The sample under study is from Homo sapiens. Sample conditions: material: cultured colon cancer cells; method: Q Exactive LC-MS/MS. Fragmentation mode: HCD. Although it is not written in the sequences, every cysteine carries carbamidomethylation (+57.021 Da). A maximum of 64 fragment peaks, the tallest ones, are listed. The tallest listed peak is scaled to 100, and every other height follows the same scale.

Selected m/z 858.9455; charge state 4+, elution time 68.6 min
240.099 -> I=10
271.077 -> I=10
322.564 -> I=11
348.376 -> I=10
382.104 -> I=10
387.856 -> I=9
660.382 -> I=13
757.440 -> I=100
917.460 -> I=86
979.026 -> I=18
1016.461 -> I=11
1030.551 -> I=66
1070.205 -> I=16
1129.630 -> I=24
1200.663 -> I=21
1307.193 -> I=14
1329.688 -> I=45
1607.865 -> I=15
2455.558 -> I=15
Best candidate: LLYGTEVHTDTNKIEEFLEAVLCPPRYPK [fairly high]
Molecular formula: C156H242N38O47S
Calculated mass: 3431.7435 Da
Precursor error: +2.7 ppm
Matched intensity: 70%
Backbone bonds with an ion: 7 of 28
From protein: Chloride intracellular channel protein 1 (CLIC1, O00299)
Location: 67-95
Taxon: Homo sapiens
Measured neutral mass: 3431.753 Da
Order taken from the database: L1-L18, P25-K29
Ion assignments: 660.382 (y5); 757.440 (y6); 917.460 (y7); 1030.551 (y8); 1129.630 (y9); 1200.663 (y10); 1329.688 (y11)